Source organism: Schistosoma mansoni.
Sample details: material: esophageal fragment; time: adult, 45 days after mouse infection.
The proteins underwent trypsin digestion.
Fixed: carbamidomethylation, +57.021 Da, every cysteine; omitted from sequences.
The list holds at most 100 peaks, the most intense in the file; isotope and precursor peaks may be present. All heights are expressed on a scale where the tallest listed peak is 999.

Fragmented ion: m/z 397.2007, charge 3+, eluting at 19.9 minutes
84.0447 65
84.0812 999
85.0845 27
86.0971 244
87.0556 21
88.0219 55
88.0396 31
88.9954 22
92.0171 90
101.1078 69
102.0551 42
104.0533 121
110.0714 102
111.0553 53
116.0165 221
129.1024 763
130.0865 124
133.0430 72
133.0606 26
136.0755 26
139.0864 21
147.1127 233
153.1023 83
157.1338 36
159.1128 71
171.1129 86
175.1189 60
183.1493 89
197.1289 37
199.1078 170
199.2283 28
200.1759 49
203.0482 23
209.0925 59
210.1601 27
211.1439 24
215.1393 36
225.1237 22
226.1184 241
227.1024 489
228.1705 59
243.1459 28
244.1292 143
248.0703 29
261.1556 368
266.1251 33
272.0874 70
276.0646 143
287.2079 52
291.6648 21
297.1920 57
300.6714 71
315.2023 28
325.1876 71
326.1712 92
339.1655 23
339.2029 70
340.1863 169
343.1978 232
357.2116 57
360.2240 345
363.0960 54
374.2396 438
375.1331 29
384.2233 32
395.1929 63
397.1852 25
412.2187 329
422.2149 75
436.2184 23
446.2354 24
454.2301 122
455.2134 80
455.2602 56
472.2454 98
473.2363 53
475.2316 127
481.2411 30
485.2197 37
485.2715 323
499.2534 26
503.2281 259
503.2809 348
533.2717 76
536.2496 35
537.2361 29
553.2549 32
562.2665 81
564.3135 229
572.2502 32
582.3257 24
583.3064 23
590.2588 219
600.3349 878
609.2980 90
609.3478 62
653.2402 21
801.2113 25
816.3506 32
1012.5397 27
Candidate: KVDCSPELNK - secure, 99%
PTMs: only the fixed ones
Formula: C49H84N14O18S
Bonds covered: 8 of 9
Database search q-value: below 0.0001
Protein: Putative titin (G4V6G9)
Residues: 688-697
Fragment ions: 84.0447 (Imm-E-H2O); 84.0812 (Imm-K-NH3); 85.0845 (Imm-K-NH3 13C); 86.0971 (Imm-L/I); 87.0556 (Imm-N); 88.0396 (Imm-D); 101.1078 (a(1)); 102.0551 (Imm-E); 129.1024 (y(1)-H2O); 130.0865 (y(1)-NH3); 133.0430 (Imm-C(cam)); 147.1127 (y(1)); 200.1759 (a(2)); 210.1601 (b(2)-H2O); 211.1439 (b(2)-NH3); 228.1705 (b(2)); 243.1459 (y(2)-H2O); 244.1292 (y(2)-NH3); 261.1556 (y(2)); 291.6648 (y(5)-H2O++); 300.6714 (y(5)++); 315.2023 (a(3)); 325.1876 (b(3)-H2O); 326.1712 (b(3)-NH3); 340.1863 (int. PEL); 343.1978 (b(3)); 357.2116 (y(3)-NH3); 363.0960 (int. DCS); 374.2396 (y(3)); 375.1331 (int. VDC); 454.2301 (int. PELN); 475.2316 (a(4)); 485.2197 (b(4)-H2O); 485.2715 (y(4)-H2O); 503.2281 (b(4)); 503.2809 (y(4)); 562.2665 (a(5)); 572.2502 (b(5)-H2O); 582.3257 (y(5)-H2O); 583.3064 (y(5)-NH3); 590.2588 (b(5)); 600.3349 (y(5)); 816.3506 (b(7))